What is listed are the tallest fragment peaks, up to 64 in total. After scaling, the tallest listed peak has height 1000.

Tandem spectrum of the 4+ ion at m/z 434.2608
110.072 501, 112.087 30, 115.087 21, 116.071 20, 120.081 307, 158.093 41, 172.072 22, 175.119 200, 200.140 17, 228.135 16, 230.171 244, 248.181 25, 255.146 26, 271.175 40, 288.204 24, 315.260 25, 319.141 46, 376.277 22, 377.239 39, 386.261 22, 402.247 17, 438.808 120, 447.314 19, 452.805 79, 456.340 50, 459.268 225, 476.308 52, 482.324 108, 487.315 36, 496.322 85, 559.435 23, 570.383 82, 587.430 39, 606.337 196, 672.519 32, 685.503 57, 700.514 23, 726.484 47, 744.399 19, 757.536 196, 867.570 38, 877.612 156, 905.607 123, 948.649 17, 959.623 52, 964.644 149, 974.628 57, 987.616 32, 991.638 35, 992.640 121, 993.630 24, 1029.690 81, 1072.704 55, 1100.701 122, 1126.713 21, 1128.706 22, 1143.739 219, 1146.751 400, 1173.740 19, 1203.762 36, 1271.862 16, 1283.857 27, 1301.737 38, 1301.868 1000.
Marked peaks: 175.119 is y1 | 288.204 is y2 | 402.247 is y3 | 459.268 is y4 | 606.337 is y5 | 587.430 is b1 | 700.514 is b2 | 757.536 is b3 | 452.805 is b4^2 | 991.638 is b5 | 496.322 is b5^2 | 1128.706 is b6 | 158.093 is y1-NH3 | 271.175 is y2-NH3 | 487.315 is b5-H2O^2 | 559.435 is a1 | 672.519 is a2 | 1100.701 is a6 | 319.141 is internal FGN | 110.072 is imm(H) | 112.087 is imm(R-NH3) | 120.081 is imm(F) | 230.171 is tag ion
Leading candidate: [+229.1629]-K[+229.1629]LGFSHFGNIR - 0.99
PTMs: a TMT 6/10/11-plex tag on the N-terminus and a TMT 6/10/11-plex tag on K1
Formula: C75[13C]8H130N20[15N]2O18
Precursor error: -0.1 ppm
Bond coverage: 10 of 10
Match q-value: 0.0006
Source protein: Liprin-beta-2 (PPFIBP2, Q8ND30)
Species: Homo sapiens

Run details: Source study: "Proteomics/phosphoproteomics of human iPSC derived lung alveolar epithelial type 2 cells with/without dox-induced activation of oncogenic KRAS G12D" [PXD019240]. The sample was obtained from Homo sapiens. Conditions of this sample: strain: iPSC line with NKX2-1 GFP and SFTPC tdTomato reporters; material: iPSC-derived alveolar epithelial type 2 cells; genotype: doxycycline-inducible KRAS G12D in AAVS1; extract: whole proteome; tmt mix: doxycycline vs vehicle. The digesting enzyme was trypsin. What were the spectra measured on? Q Exactive HF-X. The software merged each recognised isotope cluster into one peak at charge 1.